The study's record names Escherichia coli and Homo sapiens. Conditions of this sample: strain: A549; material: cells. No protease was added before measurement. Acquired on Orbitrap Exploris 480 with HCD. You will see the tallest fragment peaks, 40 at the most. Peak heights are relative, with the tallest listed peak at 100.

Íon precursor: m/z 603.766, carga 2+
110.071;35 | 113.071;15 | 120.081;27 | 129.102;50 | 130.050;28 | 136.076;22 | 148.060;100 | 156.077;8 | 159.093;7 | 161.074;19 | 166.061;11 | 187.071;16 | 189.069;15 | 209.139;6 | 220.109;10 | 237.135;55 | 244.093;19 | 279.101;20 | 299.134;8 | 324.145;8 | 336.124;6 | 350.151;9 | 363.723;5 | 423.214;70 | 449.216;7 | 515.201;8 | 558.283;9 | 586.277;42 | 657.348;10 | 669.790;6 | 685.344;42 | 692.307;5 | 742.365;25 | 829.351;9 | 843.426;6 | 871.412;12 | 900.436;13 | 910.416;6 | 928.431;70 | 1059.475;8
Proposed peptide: VHWYVGEGME [firm, 99%]
PTMs: none | Theoretical neutral mass: 1205.5175 Da | Share of listed intensity explained: 80% | Cleavages seen: 8 of 9 | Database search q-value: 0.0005 | Measured neutral mass: 1205.517 Da | Order not fixed by the main ion series: V1-H2
Fragment assignments: imm(H) at 110.071 | y1-H2O at 130.050 | imm(Y) at 136.076 | y1 at 148.060 | imm(W) at 159.093 | int GM-CO at 161.074 | int GE at 187.071 | int GM at 189.069 | a2 at 209.139 | b2 at 237.135 | int GEG at 244.093 | y2 at 279.101 | int HW at 324.145 | y3 at 336.124 | int WY at 350.151 | b3 at 423.214 | int WYV at 449.216 | a4 at 558.283 | b4 at 586.277 | a5 at 657.348 | b5 at 685.344 | b6 at 742.365 | b7 at 871.412 | a8 at 900.436 | b8-H2O at 910.416 | b8 at 928.431 | b9 at 1059.475